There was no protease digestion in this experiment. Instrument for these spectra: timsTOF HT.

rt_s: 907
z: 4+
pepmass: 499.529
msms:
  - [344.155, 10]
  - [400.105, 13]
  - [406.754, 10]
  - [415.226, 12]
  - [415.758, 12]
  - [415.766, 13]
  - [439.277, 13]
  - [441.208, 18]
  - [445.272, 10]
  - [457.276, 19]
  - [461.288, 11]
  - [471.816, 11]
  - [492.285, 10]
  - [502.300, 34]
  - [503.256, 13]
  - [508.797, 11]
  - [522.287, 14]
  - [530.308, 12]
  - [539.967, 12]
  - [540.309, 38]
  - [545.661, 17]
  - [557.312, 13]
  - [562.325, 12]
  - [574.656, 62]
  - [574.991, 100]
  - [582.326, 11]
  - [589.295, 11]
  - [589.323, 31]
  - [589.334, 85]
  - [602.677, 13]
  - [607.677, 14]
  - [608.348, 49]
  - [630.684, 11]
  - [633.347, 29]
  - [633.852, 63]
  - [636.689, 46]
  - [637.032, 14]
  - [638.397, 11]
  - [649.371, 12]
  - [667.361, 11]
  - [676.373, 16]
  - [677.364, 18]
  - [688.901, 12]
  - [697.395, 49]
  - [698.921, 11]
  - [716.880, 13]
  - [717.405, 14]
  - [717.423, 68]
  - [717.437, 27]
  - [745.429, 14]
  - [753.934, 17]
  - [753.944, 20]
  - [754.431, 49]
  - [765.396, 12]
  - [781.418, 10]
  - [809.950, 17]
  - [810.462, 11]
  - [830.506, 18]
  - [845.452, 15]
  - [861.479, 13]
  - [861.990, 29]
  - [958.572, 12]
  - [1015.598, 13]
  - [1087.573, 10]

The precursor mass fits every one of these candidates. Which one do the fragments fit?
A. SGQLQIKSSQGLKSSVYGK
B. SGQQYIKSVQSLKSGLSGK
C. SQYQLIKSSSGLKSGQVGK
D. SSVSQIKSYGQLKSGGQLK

Pick D, SSVSQIKSYGQLKSGGQLK.

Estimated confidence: high
Annotated peaks: 445.272 -> y4+, 502.300 -> y5+, 589.334 -> y6+, 717.423 -> y7+, 830.506 -> y8+, 415.758 -> y8++, 958.572 -> y9+, 1015.598 -> y10+, 633.347 -> y12++, 697.395 -> y13++, 753.934 -> y14++, 861.479 -> y16++, 574.656 -> y16+++, 607.677 -> y17+++, 636.689 -> y18+++, 406.754 -> y8-H2O++, 745.429 -> y14-NH3++, 457.276 -> int SQIK, 492.285 -> int IKSY, 574.991 -> y16+++ 13C